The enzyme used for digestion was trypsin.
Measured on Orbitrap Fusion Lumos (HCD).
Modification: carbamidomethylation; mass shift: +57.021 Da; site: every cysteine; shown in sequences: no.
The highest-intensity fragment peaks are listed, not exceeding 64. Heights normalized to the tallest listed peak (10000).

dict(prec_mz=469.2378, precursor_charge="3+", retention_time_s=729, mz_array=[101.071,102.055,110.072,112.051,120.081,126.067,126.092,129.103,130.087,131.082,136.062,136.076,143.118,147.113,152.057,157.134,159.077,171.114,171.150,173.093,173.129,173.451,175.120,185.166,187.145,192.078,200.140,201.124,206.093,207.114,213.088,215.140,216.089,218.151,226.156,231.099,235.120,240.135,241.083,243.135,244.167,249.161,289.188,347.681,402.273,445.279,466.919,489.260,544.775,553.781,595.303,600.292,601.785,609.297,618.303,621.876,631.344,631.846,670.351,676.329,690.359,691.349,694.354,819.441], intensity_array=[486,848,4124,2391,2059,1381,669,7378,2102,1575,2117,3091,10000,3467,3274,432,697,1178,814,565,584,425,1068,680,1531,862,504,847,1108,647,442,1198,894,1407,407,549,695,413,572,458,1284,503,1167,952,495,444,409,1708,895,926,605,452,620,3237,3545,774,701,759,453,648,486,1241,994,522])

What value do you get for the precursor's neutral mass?
1404.692 Da, found by subtracting 1.00728 from the m/z and multiplying the difference by 3.

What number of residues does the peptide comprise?
Length: 13 residues.

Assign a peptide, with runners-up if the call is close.
1) GIEEGTKCEIAAK: very strong

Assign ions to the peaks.
147.113: y1 +K
218.151: y2 +A
289.188: y3 +A
402.273: y4 +I
691.349: y6 +CE
819.441: y7 +K
489.260: y9²⁺ +GT
553.781: y10²⁺ +E
618.303: y11²⁺ +E
171.114: b2 +GI
129.103: y1-H2O
130.087: y1-NH3
200.140: y2-H2O
201.124: y2-NH3
544.775: y10-H2O²⁺
609.297: y11-H2O²⁺
143.118: a2
102.055: immonium E

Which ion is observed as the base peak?
The peak at m/z 143.118 comes from a2, that is, the first 2 residues (GI), charge 1+, minus CO.

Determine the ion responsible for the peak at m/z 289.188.
The peak at m/z 289.188 comes from y3, that is, the last 3 residues (AAK), charge 1+.